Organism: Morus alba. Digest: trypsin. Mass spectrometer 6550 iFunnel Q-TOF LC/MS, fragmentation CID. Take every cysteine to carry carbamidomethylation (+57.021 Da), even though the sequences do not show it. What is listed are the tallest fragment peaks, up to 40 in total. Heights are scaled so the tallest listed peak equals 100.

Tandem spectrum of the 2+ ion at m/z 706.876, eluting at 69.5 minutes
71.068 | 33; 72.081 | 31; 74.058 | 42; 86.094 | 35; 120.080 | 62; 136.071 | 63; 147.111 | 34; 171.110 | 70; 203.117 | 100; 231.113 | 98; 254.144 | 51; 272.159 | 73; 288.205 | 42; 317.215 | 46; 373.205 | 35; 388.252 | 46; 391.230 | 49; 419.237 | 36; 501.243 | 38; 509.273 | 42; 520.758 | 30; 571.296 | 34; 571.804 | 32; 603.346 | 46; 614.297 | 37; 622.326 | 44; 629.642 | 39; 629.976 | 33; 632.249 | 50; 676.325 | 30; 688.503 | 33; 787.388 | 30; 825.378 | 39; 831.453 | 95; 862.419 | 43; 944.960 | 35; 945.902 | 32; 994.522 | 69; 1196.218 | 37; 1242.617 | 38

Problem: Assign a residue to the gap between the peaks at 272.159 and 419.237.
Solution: Between the peaks lies a gap of 147.078, matching phenylalanine (F), for which the residue mass is 147.068.

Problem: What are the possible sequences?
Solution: {"AVTFYDLGSAAGLK": "almost certain"}

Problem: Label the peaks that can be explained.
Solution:
m/z 72.081: immonium V
m/z 86.094: immonium L/I
m/z 120.080: immonium F
m/z 147.111: y1
m/z 171.110: b2
m/z 254.144: b3-H2O
m/z 272.159: b3
m/z 317.215: y3
m/z 388.252: y4
m/z 391.230: a4
m/z 419.237: b4
m/z 571.296: y11²⁺
m/z 603.346: y7
m/z 831.453: y9
m/z 994.522: y10
m/z 1242.617: y12

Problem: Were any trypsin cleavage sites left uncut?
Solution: There are none.